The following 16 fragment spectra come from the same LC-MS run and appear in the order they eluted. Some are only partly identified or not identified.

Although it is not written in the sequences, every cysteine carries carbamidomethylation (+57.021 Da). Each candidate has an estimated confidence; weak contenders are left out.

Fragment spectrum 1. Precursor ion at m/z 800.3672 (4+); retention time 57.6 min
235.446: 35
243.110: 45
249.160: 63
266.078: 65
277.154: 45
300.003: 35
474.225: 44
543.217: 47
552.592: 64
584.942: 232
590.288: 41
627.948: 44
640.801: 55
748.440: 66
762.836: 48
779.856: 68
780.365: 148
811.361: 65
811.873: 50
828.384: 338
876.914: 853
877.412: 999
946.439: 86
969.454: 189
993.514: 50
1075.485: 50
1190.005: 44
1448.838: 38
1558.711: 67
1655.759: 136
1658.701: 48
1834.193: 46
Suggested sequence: LYQGQGGQGGEGGAGGAPPPEEEKPTEDKDEL with an M+1 precursor
Match confidence: 0.90
Other contenders: none
Monoisotopic mass: 3196.4433 Da
Matched intensity: 81%
Bond coverage: 8 of 31
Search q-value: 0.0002
Species: Nematostella vectensis
Residues whose order the peaks leave open: L1-Y2, Q3-Q5, G6-G10, G12-A14, G15-A17, P20-L32
Fragment matches:
  877.412 y15++ M+1
  876.914 y15++
  828.384 y14++
  584.942 y15+++
  969.454 y18++
  780.365 y13++ M+1
  1655.759 y14
  946.439 b10
  779.856 y13++
  1558.711 y13
  552.592 y14+++
  249.160 a2
  1075.485 b11
  277.154 b2
  243.110 int(GQG)
  590.288 b5

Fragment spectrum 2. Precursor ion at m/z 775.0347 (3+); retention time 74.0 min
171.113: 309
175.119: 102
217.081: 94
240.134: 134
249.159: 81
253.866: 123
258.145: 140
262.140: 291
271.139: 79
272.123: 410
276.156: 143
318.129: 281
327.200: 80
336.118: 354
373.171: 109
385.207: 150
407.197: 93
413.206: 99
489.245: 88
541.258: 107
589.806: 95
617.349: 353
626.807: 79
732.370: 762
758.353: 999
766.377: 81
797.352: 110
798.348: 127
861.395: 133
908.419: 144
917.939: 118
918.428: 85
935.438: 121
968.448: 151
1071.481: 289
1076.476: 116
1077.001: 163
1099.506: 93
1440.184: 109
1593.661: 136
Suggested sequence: GLSETLKPCHQYCLEVMEK with an M+1 precursor
Match confidence: 0.99
Other contenders: none
Monoisotopic mass: 2321.0854 Da
Matched intensity: 30%
Bond coverage: 10 of 18
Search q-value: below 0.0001
Species: Nematostella vectensis
Residues whose order the peaks leave open: G1-L2, P8-Q11, C13-V16, E18-K19
Fragment matches:
  171.113 b2
  1071.481 y8
  318.129 int(SET)
  968.448 y15++
  908.419 y7
  276.156 y2
  258.145 b3
  1593.661 y12
  240.134 b3-H2O
  861.395 y13++
  917.939 y14++
  797.352 y12++
  407.197 y3
  489.245 y4-NH3

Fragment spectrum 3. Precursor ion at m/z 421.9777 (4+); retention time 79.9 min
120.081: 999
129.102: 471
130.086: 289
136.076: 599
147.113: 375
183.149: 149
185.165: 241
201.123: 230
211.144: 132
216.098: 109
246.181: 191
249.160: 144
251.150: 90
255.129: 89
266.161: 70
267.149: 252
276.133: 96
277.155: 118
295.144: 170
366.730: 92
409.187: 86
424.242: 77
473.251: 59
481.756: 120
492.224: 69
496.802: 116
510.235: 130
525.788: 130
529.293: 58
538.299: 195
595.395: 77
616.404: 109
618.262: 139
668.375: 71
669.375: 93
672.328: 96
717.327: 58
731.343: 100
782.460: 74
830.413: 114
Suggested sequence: FFNTVLDDHHLVVK with an M+1 precursor
Match confidence: 0.99
Other contenders: none
Monoisotopic mass: 1682.8780 Da
Matched intensity: 59%
Bond coverage: 10 of 13
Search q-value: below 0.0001
Species: Nematostella vectensis
Residues whose order the peaks leave open: H10-V12
Fragment matches:
  120.081 immonium F
  129.102 y1-H2O
  147.113 y1
  130.086 y1-NH3
  267.149 a2
  201.123 int(TV)
  538.299 y9++
  246.181 y2
  295.144 b2
  510.235 b4
  481.756 y8++
  216.098 int(NT)
  366.730 y6++
  251.150 int(HL)
  409.187 b3
  424.242 y7++
  595.395 y5
  492.224 b4-H2O
  529.293 y9-H2O++

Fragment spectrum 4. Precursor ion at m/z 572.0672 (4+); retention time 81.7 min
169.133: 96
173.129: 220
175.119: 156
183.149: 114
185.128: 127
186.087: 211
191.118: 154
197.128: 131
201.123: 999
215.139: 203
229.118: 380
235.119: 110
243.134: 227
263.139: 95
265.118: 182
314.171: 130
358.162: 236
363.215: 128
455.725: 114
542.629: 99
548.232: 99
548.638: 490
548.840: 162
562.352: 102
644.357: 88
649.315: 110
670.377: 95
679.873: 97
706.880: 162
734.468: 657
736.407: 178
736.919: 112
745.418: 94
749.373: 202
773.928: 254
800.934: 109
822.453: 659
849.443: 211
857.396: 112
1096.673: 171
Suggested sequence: DLELAVPGTYEPHKPVIHIR with an M+1 precursor
Match confidence: 0.90
Other contenders: none
Monoisotopic mass: 2283.2376 Da
Matched intensity: 71%
Bond coverage: 8 of 19
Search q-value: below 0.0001
Species: Nematostella vectensis
Residues whose order the peaks leave open: D1-L2, L4-V6, T9-E11, P12-K14, P15-I19
Fragment matches:
  201.123 a2
  822.453 y14++
  734.468 y6
  548.638 y14+++
  229.118 b2
  773.928 y13++
  358.162 b3
  243.134 int(LE)
  215.139 int(LE-CO)
  265.118 int(TY)
  736.407 y12-H2O++
  1096.673 y9
  548.840 y9++
  175.119 y1
  197.128 int(VP)
  314.171 int(ELA)
  363.215 int(PHK)
  185.128 int(LA)
  235.119 int(PH)
  548.232 int(PGTYE)
  169.133 int(VP-CO)
  745.418 y12++

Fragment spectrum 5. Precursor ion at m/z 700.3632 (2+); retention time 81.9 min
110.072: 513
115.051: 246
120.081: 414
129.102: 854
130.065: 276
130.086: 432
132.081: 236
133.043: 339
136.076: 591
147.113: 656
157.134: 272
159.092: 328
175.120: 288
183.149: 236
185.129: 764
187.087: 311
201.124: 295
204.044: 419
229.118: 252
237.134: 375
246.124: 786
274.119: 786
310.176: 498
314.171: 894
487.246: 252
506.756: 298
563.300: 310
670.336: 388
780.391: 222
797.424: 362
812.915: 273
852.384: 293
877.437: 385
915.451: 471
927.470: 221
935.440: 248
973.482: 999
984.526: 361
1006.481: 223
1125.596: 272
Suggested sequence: SWTNIKDIMYK with an M+1 precursor
Match confidence: 0.65
Other contenders: none
Fragment matches:
  129.102 y1-H2O
  246.124 a2
  274.119 b2
  147.113 y1
  136.076 immonium Y
  310.176 y2
  130.086 y1-NH3
  797.424 y6
  159.092 immonium W
  563.300 y9++
  1125.596 y9
  780.391 y6-NH3

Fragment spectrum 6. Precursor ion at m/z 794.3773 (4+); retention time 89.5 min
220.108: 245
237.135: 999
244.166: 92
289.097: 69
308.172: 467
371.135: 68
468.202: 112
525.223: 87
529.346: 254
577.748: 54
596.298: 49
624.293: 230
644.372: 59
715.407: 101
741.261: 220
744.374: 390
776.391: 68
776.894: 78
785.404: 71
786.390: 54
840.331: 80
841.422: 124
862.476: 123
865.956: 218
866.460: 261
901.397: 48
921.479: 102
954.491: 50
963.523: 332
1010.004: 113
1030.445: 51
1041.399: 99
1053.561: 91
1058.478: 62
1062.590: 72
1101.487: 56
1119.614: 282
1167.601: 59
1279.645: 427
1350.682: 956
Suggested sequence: HMDDNQVSNICQPSSGVHIVLPSYYSPK with an M+2 precursor
Match confidence: 0.90
Other contenders: none
Monoisotopic mass: 3171.4754 Da
Matched intensity: 20%
Bond coverage: 8 of 27
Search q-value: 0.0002
Species: Nematostella vectensis
Residues whose order the peaks leave open: H1-Q6, S8-N9, C11-Q12, P13-I19, L21-S26, P27-K28
Fragment matches:
  866.460 y16++ M+1
  741.261 b6
  865.956 y16++
  1010.004 y18++
  921.479 y17-NH3++
  1041.399 b9
  244.166 y2
  1053.561 y9
  840.331 b7
  371.135 b6++
  1101.487 b20-NH3++
  577.748 b10++
  954.491 y8

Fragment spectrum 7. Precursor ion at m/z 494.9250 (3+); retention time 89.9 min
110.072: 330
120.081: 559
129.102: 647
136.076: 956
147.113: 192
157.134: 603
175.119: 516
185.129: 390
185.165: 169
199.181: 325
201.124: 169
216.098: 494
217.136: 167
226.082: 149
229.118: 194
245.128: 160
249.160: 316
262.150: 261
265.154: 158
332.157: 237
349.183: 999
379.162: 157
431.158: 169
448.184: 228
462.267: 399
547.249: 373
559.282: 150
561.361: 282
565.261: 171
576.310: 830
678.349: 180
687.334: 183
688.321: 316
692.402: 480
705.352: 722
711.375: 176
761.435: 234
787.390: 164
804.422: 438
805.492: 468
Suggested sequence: TNYSVIVENLSSR with an M+1 precursor
Match confidence: 0.99
Other contenders: none
Monoisotopic mass: 1480.7522 Da
Matched intensity: 56%
Bond coverage: 10 of 12
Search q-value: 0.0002
Species: Nematostella vectensis
Residues whose order the peaks leave open: T1-N2, S4-V5
Fragment matches:
  349.183 y3
  136.076 immonium Y
  576.310 y5
  705.352 y6
  175.119 y1
  216.098 b2
  804.422 y7
  462.267 y4
  547.249 b5-H2O
  688.321 y6-NH3
  262.150 y2
  332.157 y3-NH3
  448.184 b4-H2O
  229.118 int(VE)
  678.349 b6
  565.261 b5
  201.124 int(LS)
  787.390 y7-NH3
  379.162 b3
  559.282 y5-NH3

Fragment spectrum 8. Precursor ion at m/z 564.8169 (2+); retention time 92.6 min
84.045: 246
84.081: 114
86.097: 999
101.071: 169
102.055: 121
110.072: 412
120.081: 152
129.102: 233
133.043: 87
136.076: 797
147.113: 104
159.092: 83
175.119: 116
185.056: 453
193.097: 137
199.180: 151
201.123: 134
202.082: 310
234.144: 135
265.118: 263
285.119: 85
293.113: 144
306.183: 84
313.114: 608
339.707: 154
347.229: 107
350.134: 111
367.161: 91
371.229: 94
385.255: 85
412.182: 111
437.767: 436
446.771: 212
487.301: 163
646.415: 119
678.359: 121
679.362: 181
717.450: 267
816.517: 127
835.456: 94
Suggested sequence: SNQ[-17.0265]VASLVISK
Match confidence: 0.45
Other contenders: SN[-17.0265]QVASLVISK, probability 0.25
The peaks do not settle the modification site.
Fragment matches, taking the likeliest candidate:
  86.097 immonium L/I
  313.114 b3
  185.056 b2-NH3
  202.082 b2
  717.450 y7
  129.102 y1-H2O
  234.144 y2
  816.517 y8
  646.415 y6
  84.081 immonium K-NH3
  412.182 b4
  347.229 y3
  147.113 y1
  371.229 int(VASL)
  285.119 a3

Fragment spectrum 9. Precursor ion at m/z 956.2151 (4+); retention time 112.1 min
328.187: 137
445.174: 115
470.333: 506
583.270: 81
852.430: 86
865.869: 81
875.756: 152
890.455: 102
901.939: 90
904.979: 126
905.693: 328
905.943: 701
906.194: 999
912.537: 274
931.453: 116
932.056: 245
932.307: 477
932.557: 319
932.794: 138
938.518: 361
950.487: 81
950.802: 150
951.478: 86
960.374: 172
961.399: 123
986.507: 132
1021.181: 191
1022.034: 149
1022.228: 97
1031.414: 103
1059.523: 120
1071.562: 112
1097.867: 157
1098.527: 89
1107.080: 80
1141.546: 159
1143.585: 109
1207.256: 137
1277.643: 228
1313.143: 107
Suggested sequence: no peptide assigned

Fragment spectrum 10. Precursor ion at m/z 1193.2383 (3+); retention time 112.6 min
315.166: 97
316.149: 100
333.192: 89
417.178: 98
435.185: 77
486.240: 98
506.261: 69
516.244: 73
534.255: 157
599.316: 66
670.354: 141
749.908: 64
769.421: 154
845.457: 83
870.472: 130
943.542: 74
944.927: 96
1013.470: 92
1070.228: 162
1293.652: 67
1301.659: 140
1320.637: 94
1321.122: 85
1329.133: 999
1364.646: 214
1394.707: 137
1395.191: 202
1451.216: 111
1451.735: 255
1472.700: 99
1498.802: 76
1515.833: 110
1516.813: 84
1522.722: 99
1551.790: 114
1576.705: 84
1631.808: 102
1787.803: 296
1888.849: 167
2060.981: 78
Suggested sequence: AFSEVVSEAPPYQLAVTPNPDVHDVYNTMTER with an M+1 precursor
Match confidence: 0.90
Other contenders: none
Monoisotopic mass: 3575.6879 Da
Matched intensity: 47%
Bond coverage: 8 of 31
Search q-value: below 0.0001
Species: Nematostella vectensis
Residues whose order the peaks leave open: A1-E4, S7-A9, P10-V16, P18-N19, P20-D24, V25-R32
Fragment matches:
  1329.133 y23++
  1787.803 y15
  1888.849 y16
  534.255 b5
  670.354 int(PPYQLA)
  316.149 int(SEV)
  1472.700 y26++
  417.178 b4-H2O
  944.927 y16++
  1013.470 y8
  1576.705 y13
  435.185 b4
  516.244 b5-H2O
  506.261 a5
  599.316 int(PPYQL)

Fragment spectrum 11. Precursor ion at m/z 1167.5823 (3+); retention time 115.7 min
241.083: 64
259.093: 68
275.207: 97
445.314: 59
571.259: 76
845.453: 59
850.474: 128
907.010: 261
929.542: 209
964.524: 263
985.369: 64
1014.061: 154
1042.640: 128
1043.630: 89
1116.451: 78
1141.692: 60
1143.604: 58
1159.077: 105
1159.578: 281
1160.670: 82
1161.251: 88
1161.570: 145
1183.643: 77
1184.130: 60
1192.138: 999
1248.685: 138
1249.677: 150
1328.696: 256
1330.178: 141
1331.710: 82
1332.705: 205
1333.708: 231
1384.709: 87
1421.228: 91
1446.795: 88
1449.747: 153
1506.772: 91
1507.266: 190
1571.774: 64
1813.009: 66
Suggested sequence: EVEENGGQCLPCVVDIRDESAVLGAVQEAVKK with an M+2 precursor
Match confidence: 0.95
Other contenders: none
Monoisotopic mass: 3497.7130 Da
Matched intensity: 66%
Bond coverage: 16 of 31
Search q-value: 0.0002
Species: Nematostella vectensis
Residues whose order the peaks leave open: E1-E4, G7-Q8, C12-V13, R17-A21, G24-E28, A29-V30
Fragment matches:
  1192.138 y22++
  964.524 y18++
  907.010 y17++
  1328.696 y24++
  929.542 y9
  1507.266 y28++ M+1
  1014.061 y19++
  1449.747 y27++
  1248.685 y23++
  850.474 y16++
  1042.640 y10
  275.207 y2
  1506.772 y28++
  1421.228 y26++
  1161.251 p-NH3+++
  1116.451 b10
  1183.643 y22-NH3++
  259.093 int(EE)
  1813.009 y17
  985.369 b9-H2O
  241.083 int(EE-H2O)
  1141.692 y11
  445.314 y4
  1143.604 y21++

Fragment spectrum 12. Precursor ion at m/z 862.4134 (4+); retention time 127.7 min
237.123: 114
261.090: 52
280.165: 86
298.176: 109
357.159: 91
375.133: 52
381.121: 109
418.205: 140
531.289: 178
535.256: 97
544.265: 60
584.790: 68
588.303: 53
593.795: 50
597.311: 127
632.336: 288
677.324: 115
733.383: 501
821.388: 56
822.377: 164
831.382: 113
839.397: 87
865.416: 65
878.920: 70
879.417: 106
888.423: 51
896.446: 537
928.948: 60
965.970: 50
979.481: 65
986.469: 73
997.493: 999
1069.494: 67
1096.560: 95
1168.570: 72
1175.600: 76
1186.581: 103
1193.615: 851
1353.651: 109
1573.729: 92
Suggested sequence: [+43.0058]-TKHENSVFTVMENTLVGYCPVTYTTLNER
Match confidence: 0.80
Other contenders: none
Fragment matches:
  997.493 y8
  1193.615 y10
  896.446 y7
  733.383 y6
  632.336 y5
  531.289 y4
  822.377 b7-NH3
  418.205 y3
  597.311 y10++
  677.324 y11++
  831.382 b14++
  1353.651 y11
  298.176 int(PVT)
  381.121 int(GYC)
  879.417 y7-NH3
  1186.581 b10
  535.256 b9-H2O++
  1096.560 y9
  1573.729 y13
  357.159 int(CPV)
  839.397 b7
  280.165 int(PVT-H2O)
  1175.600 y10-H2O
  986.469 b8
  1168.570 b10-H2O
  878.920 b15-H2O++
  584.790 b10-H2O++
  979.481 y8-H2O
  928.948 b16-NH3++
  544.265 b9++
  821.388 b7-H2O
  588.303 y10-H2O++
  375.133 int(MEN)
  261.090 int(ME)
  593.795 b10++
  965.970 b17++

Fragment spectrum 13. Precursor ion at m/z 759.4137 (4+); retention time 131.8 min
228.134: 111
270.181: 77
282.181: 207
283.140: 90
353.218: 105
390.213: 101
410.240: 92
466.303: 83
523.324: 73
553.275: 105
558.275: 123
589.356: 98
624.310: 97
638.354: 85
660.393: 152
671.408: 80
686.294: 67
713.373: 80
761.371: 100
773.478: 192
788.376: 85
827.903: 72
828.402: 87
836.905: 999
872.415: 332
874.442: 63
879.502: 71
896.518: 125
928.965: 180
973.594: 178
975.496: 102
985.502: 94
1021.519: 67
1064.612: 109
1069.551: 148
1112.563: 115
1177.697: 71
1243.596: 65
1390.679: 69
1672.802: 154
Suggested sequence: GVLTANVLGAPALLAPGQFMHTLHAYGWK with an M+1 precursor
Match confidence: 0.99
Other contenders: none
Monoisotopic mass: 3032.6059 Da
Matched intensity: 79%
Bond coverage: 16 of 28
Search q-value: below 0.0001
Species: Nematostella vectensis
Residues whose order the peaks leave open: G1-L3, T4-A10, P11-A12, G17-Q18, G27-K29
Fragment matches:
  836.905 y14++
  872.415 y15++
  282.181 int(PAL)
  928.965 y16++
  1672.802 y14
  1069.551 y19++
  896.518 b10
  558.275 y14+++
  1112.563 y9
  1064.612 b12
  553.275 y4
  353.218 b4-H2O
  975.496 y8
  390.213 y3
  761.371 y6
  624.310 y5
  985.502 y17++
  283.140 int(PGQ)
  828.402 y14-NH3++
  788.376 y13++
  638.354 b7-NH3
  466.303 int(PALLA)
  713.373 y19+++
  270.181 b3
  827.903 y14-H2O++
  879.502 b10-NH3
  1177.697 b13
  1390.679 y11
  1243.596 y10
  874.442 y7

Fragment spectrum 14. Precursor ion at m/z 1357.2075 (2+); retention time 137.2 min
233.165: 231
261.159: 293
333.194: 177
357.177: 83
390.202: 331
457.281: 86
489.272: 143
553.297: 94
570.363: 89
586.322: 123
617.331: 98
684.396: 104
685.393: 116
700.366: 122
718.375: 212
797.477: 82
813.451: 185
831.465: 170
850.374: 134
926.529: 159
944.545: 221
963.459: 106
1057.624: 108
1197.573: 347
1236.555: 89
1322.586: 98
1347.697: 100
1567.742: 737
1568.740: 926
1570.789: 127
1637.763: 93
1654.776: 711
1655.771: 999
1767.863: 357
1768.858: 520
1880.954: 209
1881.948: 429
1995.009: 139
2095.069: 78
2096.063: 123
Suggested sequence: FIEVQTLLLSPICPHLCEDIWK with an M+2 precursor
Match confidence: 0.99
Other contenders: none
Monoisotopic mass: 2710.3863 Da
Matched intensity: 88%
Bond coverage: 13 of 21
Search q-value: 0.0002
Species: Nematostella vectensis
Residues whose order the peaks leave open: F1-I2, P11-C13, P14-H15, C17-I20, W21-K22
Fragment matches:
  1655.771 y13 M+1
  1568.740 y12 M+1
  1567.742 y12
  1654.776 y13
  1768.858 y14 M+1
  1881.948 y15 M+1
  1767.863 y14
  1197.573 y9
  390.202 b3
  261.159 b2
  233.165 a2
  944.545 b8
  718.375 b6
  1880.954 y15
  813.451 b7-H2O
  333.194 y2
  831.465 b7
  926.529 b8-H2O
  489.272 b4
  850.374 y6
  2096.063 y17 M+1
  700.366 b6-H2O
  1057.624 b9
  963.459 y7
  1347.697 p-NH3++
  617.331 b5
  1637.763 y13-NH3
  357.177 int(EVQ)
  2095.069 y17

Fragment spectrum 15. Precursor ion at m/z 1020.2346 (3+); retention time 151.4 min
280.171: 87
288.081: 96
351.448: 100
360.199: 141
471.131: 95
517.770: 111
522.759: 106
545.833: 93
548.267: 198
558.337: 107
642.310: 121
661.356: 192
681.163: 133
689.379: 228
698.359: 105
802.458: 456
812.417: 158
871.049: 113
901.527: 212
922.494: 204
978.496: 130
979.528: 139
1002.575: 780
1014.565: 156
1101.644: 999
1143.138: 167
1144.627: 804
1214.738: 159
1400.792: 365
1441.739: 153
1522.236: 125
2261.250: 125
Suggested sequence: AIYEALIDRVPEASKDAIVTVIMVVGAGR with an M+2 precursor
Match confidence: 0.90
Other contenders: none
Monoisotopic mass: 3055.6740 Da
Matched intensity: 65%
Bond coverage: 12 of 28
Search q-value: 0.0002
Species: Nematostella vectensis
Residues whose order the peaks leave open: A1-A5, I7-V10, P11-K15, D16-A17, G26-R29
Fragment matches:
  1101.644 y11
  1144.627 b10
  1002.575 y10
  802.458 y8
  1400.792 y14
  689.379 y7
  901.527 y9
  548.267 b5
  661.356 b6
  1214.738 y12
  360.199 y4
  558.337 y6

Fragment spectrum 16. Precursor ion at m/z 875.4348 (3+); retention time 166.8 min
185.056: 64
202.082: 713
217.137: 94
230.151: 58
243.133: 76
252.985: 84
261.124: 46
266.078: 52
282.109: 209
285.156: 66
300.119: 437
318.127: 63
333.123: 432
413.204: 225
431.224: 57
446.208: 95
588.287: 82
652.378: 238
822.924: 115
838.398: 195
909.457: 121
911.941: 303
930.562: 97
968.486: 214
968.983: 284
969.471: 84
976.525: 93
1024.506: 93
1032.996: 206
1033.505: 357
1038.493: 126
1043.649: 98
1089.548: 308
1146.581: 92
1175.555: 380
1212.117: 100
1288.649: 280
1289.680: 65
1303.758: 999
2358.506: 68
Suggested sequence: SNMLLELFCQVIHESCFNILR with an M+1 precursor
Match confidence: 0.99
Other contenders: none
Monoisotopic mass: 2622.2757 Da
Matched intensity: 56%
Bond coverage: 11 of 20
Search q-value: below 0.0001
Species: Nematostella vectensis
Residues whose order the peaks leave open: S1-N2, C9-V11, S15-R21
Fragment matches:
  202.082 b2
  333.123 b3
  1175.555 y9
  1033.505 y16++ M+1
  1089.548 y17++
  911.941 y14++
  968.983 y15++ M+1
  1288.649 y10
  968.486 y15++
  1032.996 y16++
  838.398 y13++
  1038.493 y8
  909.457 y7
  446.208 b4
  1024.506 y16-NH3++
  588.287 y9++
  243.133 int(LE)
  185.056 b2-NH3

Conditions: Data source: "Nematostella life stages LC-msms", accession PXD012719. Sample from Nematostella vectensis. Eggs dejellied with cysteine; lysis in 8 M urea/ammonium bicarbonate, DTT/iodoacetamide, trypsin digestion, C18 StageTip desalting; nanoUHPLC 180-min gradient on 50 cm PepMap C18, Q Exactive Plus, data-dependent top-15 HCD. For digestion, trypsin was used. Fragmentation = HCD.